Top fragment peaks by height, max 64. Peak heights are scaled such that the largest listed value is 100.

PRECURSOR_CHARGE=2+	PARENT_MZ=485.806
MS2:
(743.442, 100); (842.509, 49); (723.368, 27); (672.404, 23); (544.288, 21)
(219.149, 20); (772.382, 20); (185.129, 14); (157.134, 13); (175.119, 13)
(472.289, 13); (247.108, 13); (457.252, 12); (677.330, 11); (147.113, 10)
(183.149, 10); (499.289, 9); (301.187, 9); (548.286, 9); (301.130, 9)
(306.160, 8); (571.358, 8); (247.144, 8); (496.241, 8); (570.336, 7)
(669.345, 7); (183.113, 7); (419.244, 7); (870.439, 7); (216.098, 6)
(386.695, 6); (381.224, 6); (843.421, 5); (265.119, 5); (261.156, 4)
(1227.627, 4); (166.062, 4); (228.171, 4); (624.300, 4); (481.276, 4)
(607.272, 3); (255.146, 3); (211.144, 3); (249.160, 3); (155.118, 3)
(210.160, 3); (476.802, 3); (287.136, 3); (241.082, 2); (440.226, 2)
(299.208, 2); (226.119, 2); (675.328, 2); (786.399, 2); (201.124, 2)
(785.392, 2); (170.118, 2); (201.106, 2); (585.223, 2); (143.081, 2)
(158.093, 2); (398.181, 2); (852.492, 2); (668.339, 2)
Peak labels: y1 (147.113) | b2-H2O (210.160) | b2-NH3 (211.144) | b2 (228.171) | prec-H2O++ (476.802) | y6 (743.442) | y7 (842.509)
Candidate peptides: {"KVNKEKPK": "35%"}
Measured neutral mass: 969.597 Da

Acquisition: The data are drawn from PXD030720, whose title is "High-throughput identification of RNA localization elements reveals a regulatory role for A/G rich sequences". Taxonomy: Mus musculus. The sample: material: RNA pull-down eluate from differentiated neuronal cell lysate; extract: desthiobiotinylated RNA affinity purification. Enzyme used for proteolysis: trypsin. Instrument | Q Exactive HF. The software merged each recognised isotope cluster into one peak at charge 1.